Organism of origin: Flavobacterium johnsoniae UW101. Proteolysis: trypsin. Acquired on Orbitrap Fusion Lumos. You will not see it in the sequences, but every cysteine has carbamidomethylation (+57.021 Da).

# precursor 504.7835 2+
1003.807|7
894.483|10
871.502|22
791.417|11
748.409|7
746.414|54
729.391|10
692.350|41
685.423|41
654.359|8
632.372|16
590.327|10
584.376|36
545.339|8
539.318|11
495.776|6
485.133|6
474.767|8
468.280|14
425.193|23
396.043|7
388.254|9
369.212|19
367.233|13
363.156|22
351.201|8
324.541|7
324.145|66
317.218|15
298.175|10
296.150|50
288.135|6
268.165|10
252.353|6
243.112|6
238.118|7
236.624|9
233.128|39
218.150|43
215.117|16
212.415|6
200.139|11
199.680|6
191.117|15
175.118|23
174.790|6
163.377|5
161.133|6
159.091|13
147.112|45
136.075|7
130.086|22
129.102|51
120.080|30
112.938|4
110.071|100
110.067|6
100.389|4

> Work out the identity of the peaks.
110.071	imm. H
129.102	y1-H2O
130.086	y1-NH3
147.112	y1
159.091	imm. W
200.139	y2-H2O
218.150	y2
268.165	int(PVA)
288.135	int(WT)
296.150	a2
298.175	int(TPV)
317.218	y3
324.145	b2
367.233	int(PVAV)
369.212	int(TPVA)
388.254	y4
425.193	b3
495.776	precursor-H2O++
584.376	y6
685.423	y7
692.350	b6
791.417	b7
871.502	y8

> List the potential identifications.
HWTPVAVAK
Confidence: 0.99
Also possible: none found

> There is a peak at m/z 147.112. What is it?
The peak at m/z 147.112 belongs to y1, i.e. the last residue (K), charge 1+.

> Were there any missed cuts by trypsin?
There are none.

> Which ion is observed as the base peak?
Peak m/z 110.071 -> imm. H: the immonium ion of histidine.

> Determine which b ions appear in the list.
b2, b3, b6 and b7.